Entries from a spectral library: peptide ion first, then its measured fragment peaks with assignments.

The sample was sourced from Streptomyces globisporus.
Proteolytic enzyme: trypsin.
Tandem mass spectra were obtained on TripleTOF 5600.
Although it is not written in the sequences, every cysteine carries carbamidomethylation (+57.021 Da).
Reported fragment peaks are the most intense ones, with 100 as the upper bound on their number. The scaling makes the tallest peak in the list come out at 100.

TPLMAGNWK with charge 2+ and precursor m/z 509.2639
72.082 15
84.045 10
84.082 28 imm K-NH3
86.098 75 imm L/I
102.055 15
110.073 16
129.104 63 y_1-H2O
130.067 9
130.086 10 y_1-NH3
130.092 8
139.125 42
143.122 8
147.123 19
157.105 11
171.113 86 a_2
171.127 9
175.120 15
183.151 59
185.094 8
185.175 7
187.141 10
187.148 14
199.069 9
199.107 47 b_2
199.116 20
210.020 20
210.027 33
210.038 29
211.142 35
211.154 11
217.130 10
217.141 8
239.159 8
243.106 10
243.115 7
273.138 8
288.161 10
293.211 9
298.159 7
312.197 42 b_3
316.171 9 y_2-NH3
317.179 30
333.186 16
333.196 12 y_2
333.204 11
384.164 8
410.215 7 y_7^2
410.224 7
443.238 8 b_4
447.237 7 y_3
452.221 7
457.245 9
458.719 10
458.737 61 y_8^2
458.750 56
487.790 7
504.260 34 y_4
504.280 16
575.281 86
575.294 50 y_5
575.304 50
575.329 9
617.346 7
672.402 11
675.395 11
693.313 8
706.288 11
706.304 34
706.317 64
706.335 100 y_6
706.351 97
706.390 11
747.297 8
802.435 7
802.447 7
802.474 12
803.424 9
803.452 8
819.371 22
819.386 23
819.404 55
819.427 87 y_7
819.456 12
819.471 23
826.342 7
826.380 10
874.435 7
916.444 12
916.473 8 y_8
916.493 7
999.495 23
999.539 18
1007.490 18
1016.847 9
1119.452 7
1138.600 9
1233.637 13
1307.694 12
1343.745 11
1377.635 10
Estimated probability: 99%

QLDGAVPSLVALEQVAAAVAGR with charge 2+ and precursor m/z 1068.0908
86.097 40 imm L/I
110.072 16
139.121 17
167.090 22
173.051 16
175.121 37 y_1
185.095 15
196.141 24
201.116 23
214.151 32 a_2
214.160 45
225.122 61 b_2-NH3
228.129 27
228.138 30
242.151 51 b_2
244.094 61 internal DGA
280.171 29
286.141 28 internal LDG
298.178 40
303.175 21 y_3
303.185 22
339.155 16
339.164 24 b_3-H2O
340.147 33 b_3-NH3
340.160 27
341.218 20
343.160 29 internal DGAV
357.161 16
357.175 51 b_3
369.240 24
369.254 31
372.149 19
393.242 78
396.183 16 b_4-H2O
396.193 29
397.161 72
397.171 88 b_4-NH3
397.182 95
397.205 17
397.255 20
422.197 19
439.232 20
440.204 28
440.226 25
447.266 19
457.245 15
467.215 40
467.229 58 b_5-H2O
467.240 26
468.192 24
468.206 77 b_5-NH3
468.226 31
471.221 18
473.269 15
473.282 30 y_5
485.229 36
485.240 31 b_5
485.249 30
539.294 15
541.301 16
544.308 28
544.323 21 y_6
556.299 27
556.316 16
559.309 15
566.278 24
566.290 17 b_6-H2O
566.302 23
584.294 40 b_6
584.320 20
615.352 56 y_7
615.369 25
710.408 15
714.409 16
793.484 19
838.483 16
842.462 23
842.480 33 y_9
842.495 19
937.534 17
971.478 16
971.498 20
971.510 21
971.522 30 y_10
971.555 34
1059.064 20
1084.573 24
1084.594 29
1084.608 19 y_11
1084.636 16
1155.618 55
1155.648 100 y_12
1254.672 40
1254.690 39
1254.712 47 y_13
1254.738 46
1254.774 29
1454.779 24
1454.807 22 y_15
1649.954 19
Estimated probability: 99%

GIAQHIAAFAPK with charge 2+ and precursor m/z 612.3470
70.065 14 imm P
86.099 32 imm L/I
101.074 11
104.054 13
110.073 22 imm H
120.083 16 imm F
129.104 25 y_1-H2O
136.078 6
143.122 39
147.114 28 y_1
167.158 15
171.115 33 b_2
175.117 7
200.106 11
217.138 7
223.160 7
226.158 22
242.148 6 b_3
242.156 8
244.169 100 y_2
251.148 9 internal HI
251.157 7
259.180 10
266.125 4 internal QH
290.147 6
304.179 6
315.205 26 y_3
315.217 6
337.160 10 internal AQH
355.074 9
361.190 5 internal AAFA
427.755 14 y_8^2
433.211 5
479.255 7
479.276 8 a_5
491.224 5
497.188 12
507.262 24 b_5
507.282 10
527.285 8
527.296 9 y_10^2
527.309 9
527.327 5
533.296 6
592.346 9
592.363 7
604.325 9
604.342 27 y_6
604.360 16
605.842 6
605.858 4
620.341 13
620.359 15 b_6
620.382 5
662.334 5
663.325 6
691.377 13 b_7
691.402 6
713.137 11
713.155 8
717.412 20
717.432 19 y_7
717.460 8
739.380 6
739.398 5
745.415 6
762.400 9
762.413 8
762.429 7 b_8
762.450 4
768.888 5
778.352 4
810.403 7
852.394 9
854.449 8
854.485 31 y_8
854.510 15
865.444 6
881.500 5 a_9
899.503 7
909.470 7
909.489 17 b_9
909.511 8
909.526 6
964.538 19
980.502 14
980.519 11 b_10
980.546 15
981.477 7
1041.580 6
1053.544 5
1053.582 7 y_10
1053.625 4
1079.571 5
1165.686 7
1205.555 5
1205.663 9
1206.669 13
1535.799 9
1591.804 6
Estimated probability: 99%

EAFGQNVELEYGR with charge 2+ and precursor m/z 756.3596
72.083 15 imm V
84.085 13
86.099 61 imm L/I
102.058 12
110.073 18
120.084 96 imm F
130.088 13
143.120 79
147.114 20
171.114 100
173.093 36 a_2
175.123 20 y_1
183.079 11 b_2-H2O
201.087 35 b_2
210.024 13
232.142 29 y_2
234.147 35
243.138 32
253.092 22
257.201 22
284.193 30
284.207 20
289.103 12
330.144 17 b_3-H2O
333.159 17 internal FGQ
347.228 25
366.177 15
395.195 21
395.209 37 y_3
409.175 12
409.189 16
413.251 17
429.267 19
479.262 14
480.213 12
522.258 14
524.238 22
524.251 25 y_4
545.281 12 y_9-H2O^2
550.275 17
550.300 14
614.801 13
629.271 12 b_6-H2O
637.313 32
637.336 40 y_5
671.329 23
671.345 31
671.365 20
712.383 21
712.398 29
712.410 15
712.423 17
747.339 13
748.363 11 y_6-H2O
766.339 20
766.360 78
766.381 45 y_6
766.393 44
865.407 22
865.429 35
865.449 33 y_7
865.468 12
868.452 17
868.481 47
868.503 26
882.371 12
939.495 22
939.516 38
939.541 15
979.453 33
979.466 34
979.481 47 y_8
979.511 30
979.528 11
1052.463 11
1052.479 15
1099.497 21
1099.529 37
1099.555 38
1107.513 11
1107.536 21
1107.551 13 y_9
1147.555 11 y_10-NH3
1164.503 15
1164.523 34
1164.550 68
1164.573 41 y_10
1164.588 40
1228.542 13
1228.563 13
1228.578 20
1228.592 16
1228.613 30
1228.632 11
1228.646 14
1293.572 18
1311.606 11
1311.663 12
1341.658 25
1341.708 11
Estimated probability: 99%

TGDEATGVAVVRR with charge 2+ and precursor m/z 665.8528
70.068 8
112.087 21 imm R-NH3
129.104 10
147.118 9
175.118 87 y_1
203.105 14
245.079 16
256.096 7 b_3-H2O
261.170 9
274.104 43 b_3
274.115 11
281.124 7
302.095 13 internal GDE
316.109 12
316.122 9
317.144 11
317.159 7
328.128 7
329.187 7
357.144 8
375.153 10 a_4
385.131 9 b_4-H2O
399.156 11
403.144 9 b_4
413.277 7
429.268 16 y_8^2
444.290 7
456.156 10
464.789 22 y_9^2
464.804 21
474.187 15 b_5
511.263 9
512.324 12 y_4-NH3
520.295 14 y_10-H2O^2
529.312 100 y_10^2
529.325 56
529.339 18
529.359 11 y_4
557.212 8 b_6-H2O
582.371 8
583.348 13
583.368 26 y_5-NH3
583.380 14
583.391 9
600.375 19
600.398 8 y_5
643.827 24
643.842 28
643.854 15
663.741 20
682.432 11 y_6-NH3
682.443 9
701.432 13
739.437 35
739.458 38 y_7-NH3
739.479 25
756.482 21 y_7
756.504 12
771.413 7
772.462 10
802.345 7 b_9
840.468 8
840.483 16
840.494 16
840.507 20 y_8-NH3
840.519 16
840.532 11
840.545 12
857.505 11
857.520 14
857.541 18 y_8
900.458 8
901.490 8
911.517 16
911.549 11 y_9-NH3
926.542 7
926.564 10
927.544 13
928.564 11 y_9
1039.576 12
1040.601 7 y_10-NH3
1128.595 7 a_12
1156.551 8
1156.567 14
1156.587 12 b_12
1156.605 16
1172.627 14 y_11
1172.655 7
1174.560 13
1174.586 14
1174.613 13
1174.635 17
1286.729 30
1286.751 15
1294.686 13
1312.611 14
1312.641 28
1312.688 60
1312.728 16
1312.746 12
Estimated probability: 99%